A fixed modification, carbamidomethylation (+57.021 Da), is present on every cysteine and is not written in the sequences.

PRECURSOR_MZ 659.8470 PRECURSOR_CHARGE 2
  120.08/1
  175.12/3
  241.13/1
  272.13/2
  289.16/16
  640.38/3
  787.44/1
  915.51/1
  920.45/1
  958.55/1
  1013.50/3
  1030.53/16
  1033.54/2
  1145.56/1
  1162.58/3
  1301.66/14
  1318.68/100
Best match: REIAAVFQDNR - 99%
Mods: none | Elemental formula: C56H91N19O18 | Theoretical neutral mass: 1317.6789 Da | Mass error: +0.4 ppm | Share of listed intensity explained: 90% | Bonds covered: 8 of 10
Fragment assignments: 175.12: y1, 289.16: y2, 920.45: y8, 1033.54: y9, 1162.58: y10, 640.38: b6, 787.44: b7, 915.51: b8, 1030.53: b9, 272.13: y2-17, 1145.56: y10-17, 1013.50: b9-17, 1318.68: prec, 120.08: Imm-F

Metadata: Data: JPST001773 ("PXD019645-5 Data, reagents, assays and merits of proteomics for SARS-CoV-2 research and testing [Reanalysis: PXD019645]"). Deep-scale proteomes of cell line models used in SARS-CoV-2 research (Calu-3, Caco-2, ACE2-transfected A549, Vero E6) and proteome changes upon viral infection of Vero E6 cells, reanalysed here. Proteins were subjected to digestion with trypsin. Acquisition instrument: Orbitrap Fusion Lumos.